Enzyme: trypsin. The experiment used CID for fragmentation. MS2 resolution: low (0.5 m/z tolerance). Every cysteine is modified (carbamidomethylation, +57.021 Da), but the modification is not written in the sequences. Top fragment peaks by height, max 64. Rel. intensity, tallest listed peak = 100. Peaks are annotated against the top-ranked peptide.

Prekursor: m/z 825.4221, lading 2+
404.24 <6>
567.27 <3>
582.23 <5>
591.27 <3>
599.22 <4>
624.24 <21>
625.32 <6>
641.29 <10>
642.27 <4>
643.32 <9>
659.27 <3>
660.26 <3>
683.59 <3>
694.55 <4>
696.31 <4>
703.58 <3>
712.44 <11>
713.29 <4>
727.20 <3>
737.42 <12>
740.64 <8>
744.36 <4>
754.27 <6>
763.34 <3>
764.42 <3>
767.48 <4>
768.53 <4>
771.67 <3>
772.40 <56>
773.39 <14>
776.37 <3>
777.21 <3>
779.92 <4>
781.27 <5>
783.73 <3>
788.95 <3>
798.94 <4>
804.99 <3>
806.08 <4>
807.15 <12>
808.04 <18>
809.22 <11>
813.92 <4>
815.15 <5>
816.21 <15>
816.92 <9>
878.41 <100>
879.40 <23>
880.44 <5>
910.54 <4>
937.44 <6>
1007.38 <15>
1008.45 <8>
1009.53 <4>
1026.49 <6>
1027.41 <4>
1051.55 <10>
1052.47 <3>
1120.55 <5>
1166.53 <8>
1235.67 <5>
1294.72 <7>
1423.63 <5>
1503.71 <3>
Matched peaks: 404.24: y4 | 567.27: y5 | 582.23: b5-NH3 | 599.22: b5 | 624.24: y6 | 625.32: y6 M+1 | 696.31: b6-NH3 | 712.44: y13^2 | 713.29: b6 | 737.42: y7 | 816.21: precursor-H2O^2 | 937.44: y9 | 1026.49: b9 | 1027.41: b9 M+1 | 1051.55: y10 | 1052.47: y10 M+1 | 1166.53: y11 | 1294.72: y12 | 1423.63: y13 | 1503.71: b14
Best candidate: LLEQDNLSLGYDAAK, probability 99%
Mods: none
Chemical formula: C72H116N18O26
Precursor mass error: -0.7 ppm
Cleavages seen: 10 of 14
Neutral mass: 1648.830 Da
Order not fixed by the main ion series: L7-S8, D12-A14